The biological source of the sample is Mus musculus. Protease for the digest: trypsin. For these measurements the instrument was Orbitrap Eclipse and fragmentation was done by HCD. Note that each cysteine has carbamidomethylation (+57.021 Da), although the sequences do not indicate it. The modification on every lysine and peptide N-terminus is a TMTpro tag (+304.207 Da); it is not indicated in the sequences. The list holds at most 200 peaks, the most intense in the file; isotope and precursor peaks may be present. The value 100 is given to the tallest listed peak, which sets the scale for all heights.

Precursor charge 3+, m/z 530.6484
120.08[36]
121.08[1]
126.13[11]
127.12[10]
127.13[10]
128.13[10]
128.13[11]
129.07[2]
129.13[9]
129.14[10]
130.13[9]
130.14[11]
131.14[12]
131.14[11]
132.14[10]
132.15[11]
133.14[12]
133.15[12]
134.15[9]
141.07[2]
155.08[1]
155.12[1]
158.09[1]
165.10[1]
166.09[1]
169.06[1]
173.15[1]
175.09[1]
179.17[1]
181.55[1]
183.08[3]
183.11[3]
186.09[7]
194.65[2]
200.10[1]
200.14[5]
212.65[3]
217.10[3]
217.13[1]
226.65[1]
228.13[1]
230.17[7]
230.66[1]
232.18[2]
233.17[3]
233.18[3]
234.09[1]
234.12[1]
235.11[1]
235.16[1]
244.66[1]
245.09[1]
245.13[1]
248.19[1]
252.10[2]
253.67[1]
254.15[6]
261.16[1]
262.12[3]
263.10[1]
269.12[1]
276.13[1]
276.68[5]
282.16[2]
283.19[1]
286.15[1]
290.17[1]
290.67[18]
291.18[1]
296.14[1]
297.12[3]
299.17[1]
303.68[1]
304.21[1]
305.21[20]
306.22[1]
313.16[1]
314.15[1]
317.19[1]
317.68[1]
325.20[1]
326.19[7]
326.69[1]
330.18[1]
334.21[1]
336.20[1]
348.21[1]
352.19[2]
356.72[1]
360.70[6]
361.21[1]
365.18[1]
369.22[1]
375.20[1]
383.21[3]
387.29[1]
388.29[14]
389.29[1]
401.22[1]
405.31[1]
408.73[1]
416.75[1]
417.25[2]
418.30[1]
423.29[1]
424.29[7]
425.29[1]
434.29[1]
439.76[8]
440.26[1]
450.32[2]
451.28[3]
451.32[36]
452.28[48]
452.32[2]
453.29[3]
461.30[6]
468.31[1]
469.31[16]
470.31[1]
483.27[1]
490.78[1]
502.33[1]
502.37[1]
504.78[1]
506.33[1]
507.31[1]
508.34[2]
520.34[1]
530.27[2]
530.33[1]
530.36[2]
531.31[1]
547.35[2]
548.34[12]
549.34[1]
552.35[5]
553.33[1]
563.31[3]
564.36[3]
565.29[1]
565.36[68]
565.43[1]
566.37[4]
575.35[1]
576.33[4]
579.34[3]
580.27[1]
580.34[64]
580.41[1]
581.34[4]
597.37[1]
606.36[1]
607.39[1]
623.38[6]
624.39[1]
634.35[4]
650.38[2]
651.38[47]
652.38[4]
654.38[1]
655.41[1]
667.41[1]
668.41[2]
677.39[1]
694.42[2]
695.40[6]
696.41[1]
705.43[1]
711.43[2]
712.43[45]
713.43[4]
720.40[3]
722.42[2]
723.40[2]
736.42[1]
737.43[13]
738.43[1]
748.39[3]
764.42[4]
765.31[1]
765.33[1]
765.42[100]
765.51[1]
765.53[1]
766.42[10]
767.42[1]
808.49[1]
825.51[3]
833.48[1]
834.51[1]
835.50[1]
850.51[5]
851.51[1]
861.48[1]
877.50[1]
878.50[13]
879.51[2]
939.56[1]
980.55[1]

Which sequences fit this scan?
FQANIFNK, confident

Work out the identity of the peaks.
120.08 immonium F, 121.08 immonium F 13C, 126.13 tag reporter, 127.12 tag reporter, 127.13 tag reporter, 128.13 tag reporter, 128.13 tag reporter, 129.13 tag reporter, 129.14 tag reporter, 130.13 tag reporter, 130.14 tag reporter, 131.14 tag reporter, 131.14 tag reporter, 132.14 tag reporter, 132.15 tag reporter, 133.14 tag reporter, 133.15 tag reporter, 134.15 tag reporter, 158.09 AN-CO internal, 186.09 AN internal, 200.10 QA internal, 200.14 NI-CO internal, 228.13 NI internal, 233.17 IF-CO internal, 234.12 FN-CO internal, 261.16 IF internal, 262.12 FN internal, 283.19 y2^2, 299.17 ANI internal, 305.21 tag ion, 306.22 tag ion 13C, 314.15 QAN internal, 348.21 y3-NH3^2, 356.72 y3^2, 375.20 NIF internal, 424.29 a1, 425.29 a1 13C, 434.29 y1-NH3, 451.32 y1, 452.28 b1, 452.32 y1 13C, 453.29 b1 13C, 547.35 y2-H2O, 548.34 y2-NH3, 549.34 y2-NH3 13C, 552.35 a2, 563.31 b2-NH3, 565.36 y2, 566.37 y2 13C, 580.34 b2, 581.34 b2 13C, 623.38 a3, 624.39 a3 13C, 634.35 b3-NH3, 651.38 b3, 652.38 b3 13C, 694.42 y3-H2O, 695.40 y3-NH3, 696.41 y3-NH3 13C, 712.43 y3, 713.43 y3 13C, 737.43 a4, 738.43 a4 13C, 748.39 b4-NH3, 765.42 b4, 766.42 b4 13C, 767.42 b4 13C2, 808.49 y4-NH3, 825.51 y4, 850.51 a5, 851.51 a5 13C, 861.48 b5-NH3, 878.50 b5, 879.51 b5 13C, 939.56 y5

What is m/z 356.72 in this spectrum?
The signal at m/z 356.72 is annotated y3^2: the last 3 residues (FNK), charge 2+.

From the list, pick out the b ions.
b1, b2, b3, b4 and b5.

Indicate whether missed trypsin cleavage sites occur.
None were missed.